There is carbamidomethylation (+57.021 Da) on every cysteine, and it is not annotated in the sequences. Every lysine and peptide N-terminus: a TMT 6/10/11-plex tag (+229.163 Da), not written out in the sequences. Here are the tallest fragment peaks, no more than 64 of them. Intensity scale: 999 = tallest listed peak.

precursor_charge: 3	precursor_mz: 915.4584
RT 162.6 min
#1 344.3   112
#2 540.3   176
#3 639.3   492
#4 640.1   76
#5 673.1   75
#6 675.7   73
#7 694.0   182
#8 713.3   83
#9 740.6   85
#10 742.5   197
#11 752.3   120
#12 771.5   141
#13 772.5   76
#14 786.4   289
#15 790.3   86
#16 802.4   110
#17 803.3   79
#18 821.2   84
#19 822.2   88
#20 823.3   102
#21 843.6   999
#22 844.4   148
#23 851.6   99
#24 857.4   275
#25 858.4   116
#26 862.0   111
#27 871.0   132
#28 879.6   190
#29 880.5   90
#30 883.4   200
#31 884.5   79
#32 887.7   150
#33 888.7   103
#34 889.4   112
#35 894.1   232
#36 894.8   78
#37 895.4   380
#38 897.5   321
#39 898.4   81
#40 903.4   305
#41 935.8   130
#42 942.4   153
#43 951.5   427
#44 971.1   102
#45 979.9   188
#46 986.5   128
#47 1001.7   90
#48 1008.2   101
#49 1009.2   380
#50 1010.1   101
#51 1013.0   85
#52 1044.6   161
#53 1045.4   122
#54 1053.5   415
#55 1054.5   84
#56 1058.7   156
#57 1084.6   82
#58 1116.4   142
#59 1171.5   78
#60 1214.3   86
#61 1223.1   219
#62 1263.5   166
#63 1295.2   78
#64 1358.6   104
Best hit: LQASLTPGSSNTGSDLEAFSDHPAI
Assignment confidence: almost certain
Runners-up: -
Precursor error: +1.1 ppm; Bonds covered: 11 of 24; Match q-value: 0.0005; Organism: Homo sapiens; Measured neutral mass: 2743.353 Da
Fragment matches: 639.3 = y6, 640.1 = y6 M+1, 694.0 = b12^2, 742.5 = b5, 786.4 = y7, 843.6 = b6, 844.4 = b6 M+1, 857.4 = y8, 858.4 = y8 M+1, 871.0 = b16-18^2, 951.5 = y19^2, 971.1 = b18-18^2, 979.9 = b18^2, 986.5 = y9, 1044.6 = b19-18^2, 1053.5 = b19^2, 1058.7 = y21^2, 1084.6 = b9, 1171.5 = b10, 1214.3 = b22-18^2, 1223.1 = b22^2, 1358.6 = y13

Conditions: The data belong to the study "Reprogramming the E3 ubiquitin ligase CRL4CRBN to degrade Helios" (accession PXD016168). The sample was obtained from Homo sapiens. The sample: run type: fraction series; strain: Jurkat; material: cells; health: T-cell acute lymphoblastic leukemia cell line; time: 4 hours; tmt channels: vehicle (DMSO) x3, ALV1 1 µM, ALV2 1 µM; fraction: 2. Proteins were proteolysed with trypsin. Setup: Orbitrap Fusion Lumos, CID. Fragments were measured at unit resolution, so match them within 0.5 m/z.